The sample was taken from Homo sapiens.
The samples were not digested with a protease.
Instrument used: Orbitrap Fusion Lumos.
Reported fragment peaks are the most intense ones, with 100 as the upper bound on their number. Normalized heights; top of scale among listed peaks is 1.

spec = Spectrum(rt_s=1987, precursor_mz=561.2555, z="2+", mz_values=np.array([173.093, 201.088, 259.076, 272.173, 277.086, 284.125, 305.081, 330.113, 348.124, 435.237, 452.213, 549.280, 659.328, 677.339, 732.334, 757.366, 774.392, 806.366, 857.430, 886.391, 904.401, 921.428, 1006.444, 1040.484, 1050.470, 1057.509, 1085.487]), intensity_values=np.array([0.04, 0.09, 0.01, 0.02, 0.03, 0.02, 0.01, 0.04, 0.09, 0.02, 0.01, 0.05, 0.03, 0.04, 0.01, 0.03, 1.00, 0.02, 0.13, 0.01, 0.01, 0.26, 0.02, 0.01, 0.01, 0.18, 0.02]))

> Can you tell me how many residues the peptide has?
Residues: 9.

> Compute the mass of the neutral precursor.
Computed: 1120.496 Da. Method: (m/z − 1.00728) × 2.

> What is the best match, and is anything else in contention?
AEM(ox)PQNYRP, almost certain, 99%

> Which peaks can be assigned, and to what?
173.093 is a(2)+, 201.088 is b(2)+, 259.076 is EM(ox)-H2O internal, 272.173 is y(2)+, 277.086 is EM(ox) internal, 284.125 is b(3)-CH4SO+, 330.113 is b(3)-H2O+, 348.124 is b(3)+, 435.237 is y(3)+, 549.280 is y(4)+, 659.328 is PQNYR internal, 677.339 is y(5)+, 757.366 is y(6)-NH3+, 774.392 is y(6)+, 857.430 is y(7)-CH4SO+, 904.401 is y(7)-NH3+, 921.428 is y(7)+, 1006.444 is b(8)+, 1050.470 is y(8)+

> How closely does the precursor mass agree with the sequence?
Taking 561.2558 as the calculated m/z, the error equals -0.6 ppm.

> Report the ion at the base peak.
The ion at m/z 774.392 is y(6)+, corresponding to the last 6 residues (PQNYRP), charge 1+.

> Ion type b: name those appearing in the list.
b2, b3 and b8.

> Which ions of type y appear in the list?
y2, y3, y4, y5, y6, y7 and y8.